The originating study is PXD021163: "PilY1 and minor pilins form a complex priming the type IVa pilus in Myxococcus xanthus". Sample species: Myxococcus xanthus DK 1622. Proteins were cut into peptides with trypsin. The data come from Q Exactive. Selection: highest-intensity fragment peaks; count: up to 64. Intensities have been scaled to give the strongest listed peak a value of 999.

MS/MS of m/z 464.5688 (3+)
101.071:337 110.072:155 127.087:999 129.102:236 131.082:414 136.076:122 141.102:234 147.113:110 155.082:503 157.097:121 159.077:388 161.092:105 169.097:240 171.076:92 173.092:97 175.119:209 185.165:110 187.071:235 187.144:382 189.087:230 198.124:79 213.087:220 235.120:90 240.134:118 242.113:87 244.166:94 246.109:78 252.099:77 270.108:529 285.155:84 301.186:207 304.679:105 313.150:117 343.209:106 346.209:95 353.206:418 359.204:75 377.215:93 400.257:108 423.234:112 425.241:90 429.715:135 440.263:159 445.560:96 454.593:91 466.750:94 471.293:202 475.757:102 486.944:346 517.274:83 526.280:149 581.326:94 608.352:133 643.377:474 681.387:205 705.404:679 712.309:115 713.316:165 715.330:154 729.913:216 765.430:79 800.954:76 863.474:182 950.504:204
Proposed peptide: GPDATSGTPHAVGPK
Reliability: secure, 99%
Error: +0.3 ppm
Cleavages seen: 13 of 14
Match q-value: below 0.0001
Residues the ladder does not order: G7-T8
Annotation: 127.087 -> a2; 705.404 -> y7; 270.108 -> b3; 155.082 -> b2; 353.206 -> y7++; 131.082 -> GT-CO internal; 159.077 -> GT internal; 129.102 -> y1-H2O; 187.071 -> DA internal; 189.087 -> TS internal; 213.087 -> PD internal; 301.186 -> y3; 950.504 -> y10; 471.293 -> y5; 863.474 -> y9; 110.072 -> imm. H; 526.280 -> y11++; 608.352 -> y6; 157.097 -> VG internal; 423.234 -> y9-H2O++; 147.113 -> y1; 400.257 -> y4; 304.679 -> y6++; 161.092 -> TS-CO internal; 475.757 -> y10++; 173.092 -> AT internal; 445.560 -> y14+++; 466.750 -> y10-H2O++; 244.166 -> y2; 171.076 -> TS-H2O internal; 235.120 -> PH internal; 242.113 -> a3; 517.274 -> y11-H2O++; 246.109 -> TSG internal; 252.099 -> b3-H2O